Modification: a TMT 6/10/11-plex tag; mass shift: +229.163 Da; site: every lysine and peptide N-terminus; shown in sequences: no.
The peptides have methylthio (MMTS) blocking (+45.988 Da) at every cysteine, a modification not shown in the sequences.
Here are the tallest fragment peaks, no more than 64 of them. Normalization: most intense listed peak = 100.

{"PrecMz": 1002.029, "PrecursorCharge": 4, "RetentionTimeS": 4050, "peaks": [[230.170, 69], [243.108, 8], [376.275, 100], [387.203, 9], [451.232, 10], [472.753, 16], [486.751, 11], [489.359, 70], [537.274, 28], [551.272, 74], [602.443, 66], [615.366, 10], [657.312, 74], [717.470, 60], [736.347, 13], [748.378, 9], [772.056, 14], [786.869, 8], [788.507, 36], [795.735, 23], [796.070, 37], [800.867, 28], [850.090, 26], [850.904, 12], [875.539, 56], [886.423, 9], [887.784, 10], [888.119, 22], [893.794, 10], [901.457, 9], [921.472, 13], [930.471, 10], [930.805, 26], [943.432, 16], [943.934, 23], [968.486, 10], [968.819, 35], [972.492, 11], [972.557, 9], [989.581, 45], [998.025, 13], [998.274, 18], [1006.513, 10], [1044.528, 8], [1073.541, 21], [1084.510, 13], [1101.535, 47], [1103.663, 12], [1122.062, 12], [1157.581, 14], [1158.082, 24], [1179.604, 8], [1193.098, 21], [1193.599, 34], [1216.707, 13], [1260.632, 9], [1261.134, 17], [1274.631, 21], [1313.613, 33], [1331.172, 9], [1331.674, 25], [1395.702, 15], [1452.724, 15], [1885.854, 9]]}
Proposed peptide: Q(+0.98)REEQAEPDGTEVADKAAYLQNLNSADLLK (0.98)
Modified residues: deamidation on Q1; Elemental formula: C164[13C]12H285N42[15N]3O60; Theoretical neutral mass: 4004.0947 Da; Matched intensity: 84%; Bond coverage: 22 of 29; Protein match: Myosin-1 (Myh1, Q5SX40); Protein positions: 371-400; Species: Mus musculus; Order not fixed by the main ion series: Q1-E4, P8-D9, G10-T11, V13-D15
Fragment annotation:
230.17	whole tag
243.11	int(QN)
376.28	y1
387.20	b4(2+)
451.23	b5(2+)
486.75	b6(2+)
489.36	y2
551.27	b7(2+)
602.44	y3
615.37	int(ADKA)
657.31	b9(2+)
717.47	y4
736.35	b11(2+)
748.38	b16(3+)
772.06	b17(3+)
788.51	y5
795.74	b18(3+)
796.07	b18(3+) iso1
800.87	b12(2+)
850.09	b19(3+)
875.54	y6
887.78	b20(3+)
888.12	b20(3+) iso1
901.46	b5
930.47	b21(3+)
930.81	b21(3+) iso1
943.43	b15(2+)
943.93	b15(2+) iso1
968.49	b22(3+)
972.49	b6
972.56	y7-NH3
989.58	y7
1073.54	a7
1084.51	b7-NH3
1101.54	b7
1122.06	b16(2+)
1157.58	b17(2+)
1158.08	b17(2+) iso1
1193.10	b18(2+)
1193.60	b18(2+) iso1
1216.71	y9
1274.63	b19(2+)
1313.61	b9
1331.17	b20(2+)
1331.67	b20(2+) iso1
1885.85	b15

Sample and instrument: The sample material stems from Mus musculus. Conditions of this sample: strain: C57BL/6J; material: quadriceps muscle; extract: TiO2 phosphopeptide enrichment (acetyl-lysine flow-through); sex: female; mixed groups: young, aged, aged + Corylin, pooled reference. The digestion used trypsin. Run on Orbitrap Fusion Lumos.